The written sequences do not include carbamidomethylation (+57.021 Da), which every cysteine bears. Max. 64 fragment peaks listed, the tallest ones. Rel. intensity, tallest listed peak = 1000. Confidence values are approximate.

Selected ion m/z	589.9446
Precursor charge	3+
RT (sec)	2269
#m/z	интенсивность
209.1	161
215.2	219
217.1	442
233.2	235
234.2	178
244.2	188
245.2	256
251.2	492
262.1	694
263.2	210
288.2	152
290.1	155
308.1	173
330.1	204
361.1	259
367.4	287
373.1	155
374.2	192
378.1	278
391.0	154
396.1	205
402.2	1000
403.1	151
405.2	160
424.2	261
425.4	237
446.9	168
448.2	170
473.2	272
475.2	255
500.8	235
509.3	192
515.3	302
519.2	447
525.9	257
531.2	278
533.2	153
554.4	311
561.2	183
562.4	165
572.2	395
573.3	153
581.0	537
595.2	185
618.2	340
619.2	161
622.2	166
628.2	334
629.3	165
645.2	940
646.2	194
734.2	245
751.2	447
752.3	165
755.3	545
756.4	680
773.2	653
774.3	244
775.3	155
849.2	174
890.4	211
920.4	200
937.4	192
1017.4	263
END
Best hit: FNVNM(ox)EPFQNENIR
P(correct): 99%
Theoretical neutral mass: 1766.8046 Da
Mass error: +4.2 ppm
Share of listed intensity explained: 42%
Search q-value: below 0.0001
Protein: Dipeptide-binding protein DppE (dppE, P26906)
Species: Bacillus subtilis
Stretches of unproven order: F1-N2, I13-R14
Assignments: {"b2": 262.1, "y2": 288.2, "b3": 361.1, "y3": 402.2, "y3 M+1": 403.1, "b4": 475.2, "y8 2+": 509.3, "y4": 531.2, "b9 2+": 562.4, "b5": 622.2, "y5-NH3": 628.2, "y5-NH3 M+1": 629.3, "y5": 645.2, "y5 M+1": 646.2, "b6-NH3": 734.2, "b6": 751.2, "b6 M+1": 752.3, "y6-H2O": 755.3, "y6": 773.2, "y6 M+1": 774.3, "y7": 920.4, "y8": 1017.4}

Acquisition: The sample originates from Bacillus subtilis subsp. subtilis NCIB 3610 = ATCC 6051 = DSM 10. Sample conditions: strain: NCIB 3610; material: pellicle biofilm cells; time: 32 h. Protease: trypsin. Method used for fragmentation: HCD. Expect fragment mass errors of up to 0.5 m/z.